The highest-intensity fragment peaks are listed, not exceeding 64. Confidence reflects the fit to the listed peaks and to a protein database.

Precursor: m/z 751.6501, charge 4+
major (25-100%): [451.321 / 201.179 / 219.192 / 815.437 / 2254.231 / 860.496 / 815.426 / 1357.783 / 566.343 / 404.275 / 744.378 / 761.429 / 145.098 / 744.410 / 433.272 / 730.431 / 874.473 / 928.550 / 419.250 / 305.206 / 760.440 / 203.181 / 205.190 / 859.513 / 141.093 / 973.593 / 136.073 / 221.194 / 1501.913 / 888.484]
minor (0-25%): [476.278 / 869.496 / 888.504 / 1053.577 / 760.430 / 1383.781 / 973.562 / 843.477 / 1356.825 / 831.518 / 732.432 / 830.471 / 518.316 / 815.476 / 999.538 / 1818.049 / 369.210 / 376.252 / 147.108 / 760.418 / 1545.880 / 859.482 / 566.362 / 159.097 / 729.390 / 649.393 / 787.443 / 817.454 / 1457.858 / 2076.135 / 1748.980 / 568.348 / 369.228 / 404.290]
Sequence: [iTRAQ8plex]-NGPGNALTNLDSSTPDK[iTRAQ8plex]FDK[iTRAQ8plex] - strong, 90%
Modified residues: an iTRAQ 8-plex tag on the N-terminus, an iTRAQ 8-plex tag on K17 and an iTRAQ 8-plex tag on K20
Elemental formula: C109[13C]21H211N34[15N]3O43
Precursor error: -12.1 ppm
Intensity explained: 20%
Cleavages seen: 9 of 19
Residues the ladder does not order: P3-A6, T8-L10, D11-S12, S13-T14, P15-F18
Peak identities: b1 (419.250); y1 (451.321); b2 (476.278); y2 (566.343); a6 (787.443); b6 (815.426); y10++ (874.473); y6 (1357.783); y8 (1545.880); y13 (2076.135)

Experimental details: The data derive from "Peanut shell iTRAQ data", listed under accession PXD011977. Species sampled: Arachis hypogaea. Sample details: run type: fraction series; material: shell; extract: high-pH reversed-phase peptide fraction; itraq channels: mixed treatment conditions. The protease here was trypsin. Analysis was carried out on TripleTOF 5600.